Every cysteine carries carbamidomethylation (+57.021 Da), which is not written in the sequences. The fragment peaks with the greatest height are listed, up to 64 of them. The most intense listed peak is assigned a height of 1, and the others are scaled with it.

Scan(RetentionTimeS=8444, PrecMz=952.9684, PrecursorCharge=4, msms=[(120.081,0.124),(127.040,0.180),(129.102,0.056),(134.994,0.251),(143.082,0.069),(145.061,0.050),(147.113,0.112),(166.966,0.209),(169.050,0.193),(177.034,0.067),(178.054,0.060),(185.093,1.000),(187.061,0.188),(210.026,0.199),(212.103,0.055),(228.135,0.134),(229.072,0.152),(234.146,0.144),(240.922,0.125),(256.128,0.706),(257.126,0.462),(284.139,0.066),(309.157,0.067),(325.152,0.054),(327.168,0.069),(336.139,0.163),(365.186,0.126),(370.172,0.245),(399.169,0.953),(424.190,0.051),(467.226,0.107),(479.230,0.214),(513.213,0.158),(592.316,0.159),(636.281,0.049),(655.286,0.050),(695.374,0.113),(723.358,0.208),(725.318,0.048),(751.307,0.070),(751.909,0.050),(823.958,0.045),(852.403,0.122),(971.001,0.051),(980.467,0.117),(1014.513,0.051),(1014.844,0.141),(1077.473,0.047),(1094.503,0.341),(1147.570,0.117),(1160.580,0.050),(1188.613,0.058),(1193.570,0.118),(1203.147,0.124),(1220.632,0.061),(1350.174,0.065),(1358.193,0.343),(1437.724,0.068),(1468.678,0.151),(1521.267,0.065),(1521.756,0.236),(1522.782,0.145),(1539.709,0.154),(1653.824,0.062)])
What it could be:
1) [Acetyl]-AAANPWDPASAPNGAGLVLGHFIASGMVNQEMLNMSK 99%
Chemical formula: C166H258N46O51S3
Monoisotopic mass: 3807.8171 Da
Mass error: +7.2 ppm
Bonds covered: 19 of 36
Organism: Homo sapiens
Observed mass: 3807.844 Da
Residues the ladder does not order: A1-A2, W6-D7, P8-A11, P12-A15, G16-I23, S25-M27
Labelled peaks:
120.081,imm F
129.102,y1-H2O
143.082,int. AA
145.061,int. SG
147.113,y1
185.093,b2
212.103,int. NP
228.135,a3
234.146,y2
256.128,b3
257.126,int. AAN
284.139,int. PW
327.168,int. PASA
365.186,y3
370.172,b4
399.169,int. PWD
467.226,b5
479.230,y4
513.213,int. NPWD
592.316,y5
636.281,b6-NH3
723.358,y6
751.307,b7-NH3
852.403,y7
980.467,y8
1014.513,y30+++
1014.844,y30+++ 13C
1077.473,b11-NH3
1094.503,b11
1188.613,y22++
1193.570,y10
1358.193,b28++
1468.678,y13
1521.267,y30++
1539.709,y14

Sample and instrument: Species: Homo sapiens. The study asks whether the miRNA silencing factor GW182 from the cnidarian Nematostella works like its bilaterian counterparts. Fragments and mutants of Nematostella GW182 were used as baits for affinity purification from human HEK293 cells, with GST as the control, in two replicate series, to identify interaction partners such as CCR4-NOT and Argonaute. Sample conditions: strain: HEK293; material: cells; method: affinity purification LC-MS/MS, Q Exactive. The digestion used trypsin. Fragmentation | HCD.